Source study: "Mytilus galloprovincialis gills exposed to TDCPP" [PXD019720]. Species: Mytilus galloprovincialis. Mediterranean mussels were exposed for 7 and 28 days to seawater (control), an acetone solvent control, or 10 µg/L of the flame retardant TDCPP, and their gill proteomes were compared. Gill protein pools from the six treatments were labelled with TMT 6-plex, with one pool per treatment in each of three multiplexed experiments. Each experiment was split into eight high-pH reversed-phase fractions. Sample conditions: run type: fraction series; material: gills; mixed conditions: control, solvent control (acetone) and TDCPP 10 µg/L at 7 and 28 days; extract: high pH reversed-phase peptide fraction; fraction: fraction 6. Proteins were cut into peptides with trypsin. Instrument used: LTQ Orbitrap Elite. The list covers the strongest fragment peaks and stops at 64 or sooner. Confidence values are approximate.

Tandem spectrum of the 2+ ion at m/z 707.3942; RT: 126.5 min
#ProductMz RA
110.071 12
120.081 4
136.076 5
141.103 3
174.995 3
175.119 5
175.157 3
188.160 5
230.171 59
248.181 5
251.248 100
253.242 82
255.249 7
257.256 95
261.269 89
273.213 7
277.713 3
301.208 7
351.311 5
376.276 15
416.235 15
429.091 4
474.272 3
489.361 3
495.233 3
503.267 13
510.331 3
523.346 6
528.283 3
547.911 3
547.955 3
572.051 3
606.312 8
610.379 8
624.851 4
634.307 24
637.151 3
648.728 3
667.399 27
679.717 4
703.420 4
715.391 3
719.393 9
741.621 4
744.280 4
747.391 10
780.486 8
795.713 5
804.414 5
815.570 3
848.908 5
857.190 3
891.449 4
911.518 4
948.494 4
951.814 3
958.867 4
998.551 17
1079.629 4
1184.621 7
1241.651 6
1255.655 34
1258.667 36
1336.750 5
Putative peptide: (tmt)-ADSMIGSFK(tmt) (0.99)
Molecular formula: C57[13C]8H106N12[15N]2O18S | Monoisotopic mass: 1412.7739 Da | Mass error: -0.1 ppm | Neutral mass: 1412.774 Da | Order taken from the database: none
Peak assignments:
376.276 → y1 +K(tmt)
523.346 → y2 +F
610.379 → y3 +S
667.399 → y4 +G
780.486 → y5 +I
911.518 → y6 +M
998.551 → y7 +S
301.208 → b1 +(tmt)-A
416.235 → b2 +D
503.267 → b3 +S
634.307 → b4 +M
747.391 → b5 +I
804.414 → b6 +G
891.449 → b7 +S
273.213 → a1
606.312 → a4
719.393 → a5
120.081 → imm F
230.171 → tag ion